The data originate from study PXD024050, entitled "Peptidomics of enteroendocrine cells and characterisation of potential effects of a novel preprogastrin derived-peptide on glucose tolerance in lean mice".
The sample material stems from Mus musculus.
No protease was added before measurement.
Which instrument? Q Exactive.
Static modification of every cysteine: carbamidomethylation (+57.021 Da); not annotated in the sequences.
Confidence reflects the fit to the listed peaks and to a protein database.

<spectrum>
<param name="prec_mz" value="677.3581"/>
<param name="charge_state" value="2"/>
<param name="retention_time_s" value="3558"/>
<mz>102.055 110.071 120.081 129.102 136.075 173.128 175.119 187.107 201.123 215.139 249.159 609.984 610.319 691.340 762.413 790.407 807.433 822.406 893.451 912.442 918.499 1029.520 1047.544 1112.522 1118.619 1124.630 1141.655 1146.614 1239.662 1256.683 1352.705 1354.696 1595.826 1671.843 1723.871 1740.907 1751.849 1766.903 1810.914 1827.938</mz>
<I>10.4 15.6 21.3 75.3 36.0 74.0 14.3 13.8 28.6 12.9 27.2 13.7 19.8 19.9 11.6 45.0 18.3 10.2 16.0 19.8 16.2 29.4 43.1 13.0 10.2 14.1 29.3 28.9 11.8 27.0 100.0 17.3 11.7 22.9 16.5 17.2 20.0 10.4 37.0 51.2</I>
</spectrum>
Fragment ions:
175.119	y1 +R
912.442	y8
1112.522	y10 +EA
822.406	b8-H2O
102.055	immonium E
Putative peptide: KLEAPDADELPR 90%
Molecular formula: C58H96N16O21
Calculated mass: 1352.6936 Da
Explained intensity: 7%
Bonds covered: 3 of 11
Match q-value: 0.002
From protein: Aconitate hydratase, mitochondrial (Aco2, Q99KI0)
Position in protein: 523-534
Protein's organism: Mus musculus
Order not shown by the fragments: K1-L2, E3-A4, P5-P11